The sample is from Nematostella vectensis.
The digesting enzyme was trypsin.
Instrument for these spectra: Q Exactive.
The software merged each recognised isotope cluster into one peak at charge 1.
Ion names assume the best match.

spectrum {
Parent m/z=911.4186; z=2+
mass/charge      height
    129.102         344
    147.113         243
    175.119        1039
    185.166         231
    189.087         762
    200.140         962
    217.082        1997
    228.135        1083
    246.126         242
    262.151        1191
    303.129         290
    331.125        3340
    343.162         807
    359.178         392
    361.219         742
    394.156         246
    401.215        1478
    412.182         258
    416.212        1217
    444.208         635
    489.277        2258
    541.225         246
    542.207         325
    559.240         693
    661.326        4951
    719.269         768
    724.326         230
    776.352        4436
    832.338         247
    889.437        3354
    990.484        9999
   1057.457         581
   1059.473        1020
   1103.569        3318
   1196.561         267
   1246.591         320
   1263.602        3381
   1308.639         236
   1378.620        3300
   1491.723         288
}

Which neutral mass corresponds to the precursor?
1820.823 Da, i.e. (m/z − 1.00728) × 2.

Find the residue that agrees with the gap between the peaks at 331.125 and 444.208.
The residue mass of leucine or isoleucine (L/I) is 113.084, which matches the gap of 113.083.

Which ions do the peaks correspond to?
990.484,y(9)
661.326,y(6)
776.352,y(7)
1263.602,y(11)
889.437,y(8)
331.125,b(3)
1103.569,y(10)
1378.620,y(12)
489.277,y(4)
217.082,b(2)
416.212,a(4)
262.151,y(2)
228.135,int. NL
175.119,y(1)
200.140,int. NL-CO
343.162,int. NLD
719.269,b(6)
189.087,a(2)
361.219,y(3)
559.240,b(5)
444.208,b(4)
542.207,b(5)-NH3
303.129,a(3)
1491.723,y(13)
541.225,b(5)-H2O

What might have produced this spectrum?
1. SENLDC(cam)ITLDGDQVSR, almost certain, 99%

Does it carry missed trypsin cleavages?
No site was missed.

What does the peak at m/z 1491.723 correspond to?
The signal at m/z 1491.723 is annotated y(13): the last 13 residues (LDCITLDGDQVSR), charge 1+.

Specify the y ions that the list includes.
y1, y2, y3, y4, y6, y7, y8, y9, y10, y11, y12 and y13.